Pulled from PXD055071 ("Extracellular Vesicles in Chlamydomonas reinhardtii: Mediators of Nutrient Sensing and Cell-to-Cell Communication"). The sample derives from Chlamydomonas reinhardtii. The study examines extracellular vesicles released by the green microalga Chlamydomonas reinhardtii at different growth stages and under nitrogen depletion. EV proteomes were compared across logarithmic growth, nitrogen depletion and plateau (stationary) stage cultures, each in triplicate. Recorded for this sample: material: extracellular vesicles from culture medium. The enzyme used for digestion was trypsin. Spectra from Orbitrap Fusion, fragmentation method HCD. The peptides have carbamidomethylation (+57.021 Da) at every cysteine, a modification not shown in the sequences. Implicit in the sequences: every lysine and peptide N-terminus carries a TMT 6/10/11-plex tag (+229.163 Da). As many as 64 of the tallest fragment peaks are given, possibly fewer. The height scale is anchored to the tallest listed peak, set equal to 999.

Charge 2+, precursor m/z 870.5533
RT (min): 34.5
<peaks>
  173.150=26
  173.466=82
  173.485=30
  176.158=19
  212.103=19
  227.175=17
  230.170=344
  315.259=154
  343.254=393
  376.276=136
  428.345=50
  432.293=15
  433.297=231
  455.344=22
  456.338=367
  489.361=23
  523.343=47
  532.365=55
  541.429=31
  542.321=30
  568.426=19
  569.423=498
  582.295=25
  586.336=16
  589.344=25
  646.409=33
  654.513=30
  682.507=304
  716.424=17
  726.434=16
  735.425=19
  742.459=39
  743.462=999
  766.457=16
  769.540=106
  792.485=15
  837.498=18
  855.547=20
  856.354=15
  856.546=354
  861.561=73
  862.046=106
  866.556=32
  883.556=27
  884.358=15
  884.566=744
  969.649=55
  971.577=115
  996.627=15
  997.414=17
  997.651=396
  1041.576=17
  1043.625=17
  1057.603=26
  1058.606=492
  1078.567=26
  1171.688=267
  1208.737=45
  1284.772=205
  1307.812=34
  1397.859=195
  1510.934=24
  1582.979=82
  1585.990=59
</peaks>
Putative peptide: IILISDIPNVGK
Probability correct: 99%
Modified residues: only the fixed ones
Monoisotopic mass: 1739.0963 Da
Mass error: -2.4 ppm
Bond coverage: 11 of 11
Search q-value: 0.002
From protein: Large ribosomal subunit protein bL9c (CHLRE_12g556050v5, A0A2K3D5T7)
Position in protein: 39-50
Peak assignments: y(1)+ at 376.276 | y(2)+ at 433.297 | y(3)+ at 532.365 | y(4)+ at 646.409 | y(5)+ at 743.462 | y(6)+ at 856.546 | y(7)+ at 971.577 | y(8)+ at 1058.606 | y(9)+ at 1171.688 | y(10)+ at 1284.772 | y(11)+ at 1397.859 | b(1)+ at 343.254 | b(2)+ at 456.338 | b(3)+ at 569.423 | b(4)+ at 682.507 | b(5)+ at 769.540 | b(6)+ at 884.566 | b(7)+ at 997.651 | b(9)+ at 1208.737 | b(10)+ at 1307.812 | y(5)-NH3+ at 726.434 | y(8)-NH3+ at 1041.576 | b(6)-H2O+ at 866.556 | a(1)+ at 315.259 | a(2)+ at 428.345 | a(3)+ at 541.429 | a(4)+ at 654.513 | a(7)+ at 969.649 | prec-NH3++ at 862.046 | int. PN at 212.103 | int. IL at 227.175 | intact tag at 230.170